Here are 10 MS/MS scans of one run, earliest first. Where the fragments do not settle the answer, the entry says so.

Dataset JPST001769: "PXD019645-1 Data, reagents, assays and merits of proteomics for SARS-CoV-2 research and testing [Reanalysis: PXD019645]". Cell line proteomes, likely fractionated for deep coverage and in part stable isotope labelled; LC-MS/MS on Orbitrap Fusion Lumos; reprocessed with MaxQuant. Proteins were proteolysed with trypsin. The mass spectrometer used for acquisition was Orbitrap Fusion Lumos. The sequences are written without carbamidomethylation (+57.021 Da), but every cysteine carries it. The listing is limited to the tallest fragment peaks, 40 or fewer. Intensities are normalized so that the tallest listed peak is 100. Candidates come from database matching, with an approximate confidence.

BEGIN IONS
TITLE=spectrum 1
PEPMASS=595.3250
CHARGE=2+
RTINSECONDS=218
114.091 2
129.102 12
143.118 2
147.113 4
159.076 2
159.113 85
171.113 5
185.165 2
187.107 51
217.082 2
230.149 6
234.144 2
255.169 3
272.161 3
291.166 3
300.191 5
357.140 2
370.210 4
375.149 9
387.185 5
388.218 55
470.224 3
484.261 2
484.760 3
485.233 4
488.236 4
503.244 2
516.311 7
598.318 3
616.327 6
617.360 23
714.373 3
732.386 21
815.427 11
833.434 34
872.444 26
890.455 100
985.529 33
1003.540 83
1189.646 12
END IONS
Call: SVLGTDTKPGSK
Chance of being right: 99%
Chemical formula: C50H88N14O19; Monoisotopic mass: 1188.6350 Da; Error: +0.4 ppm
Peaks accounted for: 129.102 [y1-H2O+], 143.118 [internal-LG-CO], 147.113 [y1+], 159.076 [internal-GT], 159.113 [a2+], 171.113 [internal-LG], 187.107 [b2+], 217.082 [internal-TD], 230.149 [internal-TK], 234.144 [y2+], 272.161 [internal-LGT], 291.166 [y3+], 300.191 [b3+], 370.210 [y4-H2O+], 375.149 [internal-GTDT], 387.185 [internal-LGTD], 388.218 [y4+], 516.311 [y5+], 617.360 [y6+], 714.373 [y7-H2O+], 732.386 [y7+], 815.427 [y8-H2O+], 833.434 [y8+], 872.444 [y9-H2O+], 890.455 [y9+], 985.529 [y10-H2O+], 1003.540 [y10+], 1189.646 [precursor+]

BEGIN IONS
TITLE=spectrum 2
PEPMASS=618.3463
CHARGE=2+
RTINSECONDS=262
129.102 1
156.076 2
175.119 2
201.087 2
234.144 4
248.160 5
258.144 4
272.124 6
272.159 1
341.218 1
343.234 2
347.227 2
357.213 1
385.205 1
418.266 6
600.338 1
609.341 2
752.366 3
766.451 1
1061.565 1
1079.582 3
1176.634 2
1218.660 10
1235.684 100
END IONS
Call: RPSEGPQPLVR
Chance of being right: 90%
Chemical formula: C53H90N18O16; Monoisotopic mass: 1234.6782 Da; Error: -0.1 ppm
Peaks accounted for: 175.119 [y1+], 609.341 [precursor-H2O++], 752.366 [b7+], 766.451 [y7+], 1061.565 [b10+], 1079.582 [y10+], 1235.684 [precursor+]

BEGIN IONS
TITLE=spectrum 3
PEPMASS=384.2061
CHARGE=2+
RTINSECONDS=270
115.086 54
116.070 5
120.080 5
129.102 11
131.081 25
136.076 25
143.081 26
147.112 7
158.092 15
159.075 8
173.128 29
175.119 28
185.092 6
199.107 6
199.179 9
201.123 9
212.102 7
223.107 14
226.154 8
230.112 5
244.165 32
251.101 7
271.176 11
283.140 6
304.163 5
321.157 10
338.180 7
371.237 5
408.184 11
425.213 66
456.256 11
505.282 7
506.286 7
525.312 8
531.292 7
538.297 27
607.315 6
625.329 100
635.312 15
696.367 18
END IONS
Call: AASLSYR
Chance of being right: 99%
Chemical formula: C33H54N10O11; Monoisotopic mass: 766.3974 Da; Error: +0.4 ppm
Peaks accounted for: 115.086 [a2+], 131.081 [internal-AS-CO], 136.076 [imm(Y)], 143.081 [b2+], 158.092 [y1-NH3+], 159.075 [internal-AS], 173.128 [internal-SL-CO], 175.119 [y1+], 201.123 [internal-SL], 212.102 [b3-H2O+], 223.107 [internal-SY-CO], 230.112 [b3+], 251.101 [internal-SY], 304.163 [y5-H2O++], 321.157 [y2-NH3+], 338.180 [y2+], 408.184 [y3-NH3+], 425.213 [y3+], 538.297 [y4+], 607.315 [y5-H2O+], 625.329 [y5+], 696.367 [y6+]

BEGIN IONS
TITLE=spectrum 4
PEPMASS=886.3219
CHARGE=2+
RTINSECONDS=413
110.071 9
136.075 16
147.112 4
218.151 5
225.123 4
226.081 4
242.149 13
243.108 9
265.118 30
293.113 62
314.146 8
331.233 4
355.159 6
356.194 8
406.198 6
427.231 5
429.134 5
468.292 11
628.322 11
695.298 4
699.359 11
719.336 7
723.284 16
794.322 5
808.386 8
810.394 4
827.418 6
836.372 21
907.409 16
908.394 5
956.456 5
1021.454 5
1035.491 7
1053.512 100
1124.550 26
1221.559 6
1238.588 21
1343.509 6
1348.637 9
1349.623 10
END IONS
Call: MCHPLCFCDDCEK
Chance of being right: 60%
Other candidates: none of these, probability 40%
Peaks accounted for: 110.071 [imm(H)], 147.112 [y1+], 429.134 [b3+], 1343.509 [y10+]

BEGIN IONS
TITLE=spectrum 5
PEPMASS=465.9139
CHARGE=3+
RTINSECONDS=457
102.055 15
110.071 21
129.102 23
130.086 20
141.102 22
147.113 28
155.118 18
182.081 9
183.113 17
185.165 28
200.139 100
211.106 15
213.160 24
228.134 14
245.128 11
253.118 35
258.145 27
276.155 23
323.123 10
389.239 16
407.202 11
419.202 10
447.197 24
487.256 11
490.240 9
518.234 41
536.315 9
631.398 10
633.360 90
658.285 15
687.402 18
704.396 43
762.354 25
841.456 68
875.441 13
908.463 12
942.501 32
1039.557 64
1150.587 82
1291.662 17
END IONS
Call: NIEPTHAPFIEK
Chance of being right: 99%
Chemical formula: C64H98N16O19; Monoisotopic mass: 1394.7194 Da; Error: +0.3 ppm
Peaks accounted for: 102.055 [imm(E)], 110.071 [imm(H)], 129.102 [y1-H2O+], 130.086 [y1-NH3+], 147.113 [y1+], 200.139 [a2+], 211.106 [b2-NH3+], 228.134 [b2+], 245.128 [internal-PF], 258.145 [y2-H2O+], 276.155 [y2+], 389.239 [y3+], 407.202 [internal-PTHA], 487.256 [internal-PFIE], 633.360 [y5+], 704.396 [y6+], 841.456 [y7+], 942.501 [y8+], 1039.557 [y9+], 1150.587 [y10-H2O+]

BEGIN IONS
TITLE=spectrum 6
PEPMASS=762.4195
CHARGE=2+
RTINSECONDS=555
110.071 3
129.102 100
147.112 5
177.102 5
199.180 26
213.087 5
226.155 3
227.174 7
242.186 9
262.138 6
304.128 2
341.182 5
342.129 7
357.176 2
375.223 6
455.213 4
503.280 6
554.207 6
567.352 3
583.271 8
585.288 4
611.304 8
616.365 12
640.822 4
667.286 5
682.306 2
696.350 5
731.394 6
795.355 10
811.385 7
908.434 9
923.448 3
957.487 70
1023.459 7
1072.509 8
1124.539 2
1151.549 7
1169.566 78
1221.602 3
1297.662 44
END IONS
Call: IIKPDPEDLQLDK
Chance of being right: 99%
Chemical formula: C68H114N16O23; Monoisotopic mass: 1522.8243 Da; Error: +0.1 ppm
Peaks accounted for: 129.102 [y1-H2O+], 147.112 [y1+], 199.180 [a2+], 213.087 [internal-PD], 226.155 [internal-KP], 227.174 [b2+], 242.186 [internal-IK], 262.138 [y2+], 341.182 [internal-KPD], 342.129 [internal-DPE], 357.176 [internal-DLQ], 375.223 [y3+], 455.213 [internal-PEDL], 503.280 [y4+], 554.207 [internal-PDPED], 567.352 [b5+], 583.271 [internal-PEDLQ], 585.288 [y10++], 616.365 [y5+], 640.822 [y11-NH3++], 696.350 [internal-PEDLQL], 731.394 [y6+], 957.487 [y8+], 1072.509 [y9+], 1151.549 [y10-H2O+], 1169.566 [y10+], 1297.662 [y11+]

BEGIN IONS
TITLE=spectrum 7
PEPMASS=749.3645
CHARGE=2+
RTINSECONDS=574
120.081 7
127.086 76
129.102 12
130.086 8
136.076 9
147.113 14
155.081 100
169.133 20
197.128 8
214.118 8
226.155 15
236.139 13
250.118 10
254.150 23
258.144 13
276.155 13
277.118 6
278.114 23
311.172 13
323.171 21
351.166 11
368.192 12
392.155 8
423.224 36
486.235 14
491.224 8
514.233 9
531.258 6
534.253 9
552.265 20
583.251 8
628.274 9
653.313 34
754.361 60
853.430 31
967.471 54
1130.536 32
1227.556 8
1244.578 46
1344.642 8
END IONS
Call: GPVNYNVTTEFEK
Chance of being right: 99%
Chemical formula: C67H100N16O23; Monoisotopic mass: 1496.7147 Da; Error: -0.2 ppm
Peaks accounted for: 120.081 [imm(F)], 127.086 [a2+], 129.102 [y1-H2O+], 130.086 [y1-NH3+], 136.076 [imm(Y)], 147.113 [y1+], 155.081 [b2+], 169.133 [internal-PV-CO], 197.128 [internal-PV], 214.118 [internal-VN], 226.155 [a3+], 236.139 [b3-H2O+], 250.118 [internal-NY-CO], 254.150 [b3+], 258.144 [y2-H2O+], 276.155 [y2+], 277.118 [internal-EF], 278.114 [internal-NY], 311.172 [internal-PVN], 351.166 [b4-NH3+], 368.192 [b4+], 392.155 [internal-NYN], 423.224 [y3+], 491.224 [internal-VNYN], 514.233 [b5-NH3+], 531.258 [b5+], 534.253 [y4-H2O+], 552.265 [y4+], 628.274 [b6-NH3+], 653.313 [y5+], 754.361 [y6+], 853.430 [y7+], 967.471 [y8+], 1130.536 [y9+], 1227.556 [y10-NH3+], 1244.578 [y10+]

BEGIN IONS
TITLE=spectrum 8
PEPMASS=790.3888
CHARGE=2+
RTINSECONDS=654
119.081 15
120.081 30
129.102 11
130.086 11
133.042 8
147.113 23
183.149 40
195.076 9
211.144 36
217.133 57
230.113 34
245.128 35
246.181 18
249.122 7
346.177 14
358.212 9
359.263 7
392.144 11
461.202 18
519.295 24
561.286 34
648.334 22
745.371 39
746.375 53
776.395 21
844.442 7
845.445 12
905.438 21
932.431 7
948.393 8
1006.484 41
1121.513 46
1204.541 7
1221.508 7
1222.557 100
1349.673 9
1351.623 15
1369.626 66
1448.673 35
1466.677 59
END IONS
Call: LPFTDTEQECLVK
Chance of being right: 99%
Chemical formula: C69H110N16O24S; Monoisotopic mass: 1578.7600 Da; Error: +2.0 ppm
Peaks accounted for: 120.081 [imm(F)], 129.102 [y1-H2O+], 130.086 [y1-NH3+], 133.042 [imm(C(cam))], 147.113 [y1+], 183.149 [a2+], 211.144 [b2+], 217.133 [internal-PF-CO], 245.128 [internal-PF], 246.181 [y2+], 249.122 [internal-FT], 346.177 [internal-PFT], 358.212 [b3+], 359.263 [y3+], 461.202 [internal-PFTD], 519.295 [y4+], 648.334 [y5+], 776.395 [y6+], 905.438 [y7+], 932.431 [b8+], 1006.484 [y8+], 1121.513 [y9+], 1204.541 [y10-H2O+], 1221.508 [b10+], 1222.557 [y10+], 1351.623 [y11-H2O+], 1369.626 [y11+], 1448.673 [y12-H2O+], 1466.677 [y12+]

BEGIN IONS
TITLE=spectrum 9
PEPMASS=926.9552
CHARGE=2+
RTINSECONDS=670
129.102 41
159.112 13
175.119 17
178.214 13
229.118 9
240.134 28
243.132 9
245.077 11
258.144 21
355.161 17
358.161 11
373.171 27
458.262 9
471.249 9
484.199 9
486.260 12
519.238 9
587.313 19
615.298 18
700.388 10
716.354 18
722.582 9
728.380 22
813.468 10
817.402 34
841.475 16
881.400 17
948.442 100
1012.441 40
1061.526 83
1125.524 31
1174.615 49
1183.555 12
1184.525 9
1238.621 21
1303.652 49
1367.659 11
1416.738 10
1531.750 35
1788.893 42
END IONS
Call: KEDLELIMTEM(+15.99)EISR
Chance of being right: 98%
Chemical formula: C77H133N19O29S2; Monoisotopic mass: 1851.8958 Da; Error: +0.0 ppm
Peaks accounted for: 175.119 [y1+], 240.134 [b2-H2O+], 258.144 [b2+], 355.161 [b3-H2O+], 358.161 [internal-EDL], 373.171 [b3+], 458.262 [a4+], 486.260 [b4+], 587.313 [y5-CH4SO+], 615.298 [b5+], 700.388 [a6+], 716.354 [y6-CH4SO+], 728.380 [b6+], 813.468 [a7+], 817.402 [y7-CH4SO+], 841.475 [b7+], 881.400 [y7+], 948.442 [y8-CH4SO+], 1012.441 [y8+], 1061.526 [y9-CH4SO+], 1125.524 [y9+], 1174.615 [y10-CH4SO+], 1238.621 [y10+], 1303.652 [y11-CH4SO+], 1367.659 [y11+], 1416.738 [y12-CH4SO+]

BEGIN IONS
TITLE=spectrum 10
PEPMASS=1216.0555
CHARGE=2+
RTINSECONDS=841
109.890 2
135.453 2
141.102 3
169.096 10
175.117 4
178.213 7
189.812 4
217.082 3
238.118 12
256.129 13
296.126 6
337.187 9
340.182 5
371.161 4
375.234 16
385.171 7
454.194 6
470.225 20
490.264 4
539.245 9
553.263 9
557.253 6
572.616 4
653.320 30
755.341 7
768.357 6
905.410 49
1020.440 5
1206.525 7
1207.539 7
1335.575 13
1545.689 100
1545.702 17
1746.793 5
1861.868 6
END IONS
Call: DTPASVDSIPLEWDHDYDLSR
Chance of being right: 99%
Chemical formula: C106H155N27O39; Monoisotopic mass: 2430.0975 Da; Error: -0.5 ppm
Peaks accounted for: 141.102 [internal-PA-CO], 169.096 [internal-PA], 175.117 [y1+], 217.082 [b2+], 238.118 [internal-PAS-H2O], 256.129 [internal-PAS], 296.126 [b3-H2O+], 375.234 [y3+], 385.171 [b4+], 454.194 [b5-H2O+], 470.225 [internal-PASVD], 490.264 [y4+], 553.263 [b6-H2O+], 557.253 [internal-PASVDS], 653.320 [y5+], 768.357 [y6+], 905.410 [y7+], 1020.440 [y8+], 1206.525 [y9+], 1207.539 [precursor-NH3++], 1335.575 [y10+], 1545.702 [y12+]